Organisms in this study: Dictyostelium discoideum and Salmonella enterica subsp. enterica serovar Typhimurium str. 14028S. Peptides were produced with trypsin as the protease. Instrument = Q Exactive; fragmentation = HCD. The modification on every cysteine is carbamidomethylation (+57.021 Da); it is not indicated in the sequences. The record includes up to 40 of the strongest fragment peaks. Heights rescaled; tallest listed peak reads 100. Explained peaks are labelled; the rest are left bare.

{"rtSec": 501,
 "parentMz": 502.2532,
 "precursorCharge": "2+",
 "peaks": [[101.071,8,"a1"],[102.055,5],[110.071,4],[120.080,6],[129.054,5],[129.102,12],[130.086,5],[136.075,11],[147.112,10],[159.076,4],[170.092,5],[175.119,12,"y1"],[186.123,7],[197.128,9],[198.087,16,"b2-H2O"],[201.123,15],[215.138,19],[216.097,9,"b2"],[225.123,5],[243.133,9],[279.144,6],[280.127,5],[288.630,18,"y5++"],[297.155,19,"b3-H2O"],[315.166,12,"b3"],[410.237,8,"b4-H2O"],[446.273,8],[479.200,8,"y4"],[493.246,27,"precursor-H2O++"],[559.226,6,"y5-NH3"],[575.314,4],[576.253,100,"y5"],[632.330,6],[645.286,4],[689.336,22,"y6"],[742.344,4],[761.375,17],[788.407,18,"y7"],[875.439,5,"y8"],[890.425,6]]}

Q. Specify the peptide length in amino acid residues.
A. It has 9 residues.

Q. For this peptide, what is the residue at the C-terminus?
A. Arginine, written R.

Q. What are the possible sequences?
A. QSVLPSGCR
Certainty: confident

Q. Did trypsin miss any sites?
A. None were missed.

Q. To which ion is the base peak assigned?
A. m/z 576.253: y5, the last 5 residues (PSGCR), charge 1+.

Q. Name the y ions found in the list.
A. y1, y4, y5, y6, y7 and y8.

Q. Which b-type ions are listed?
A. b2 and b3.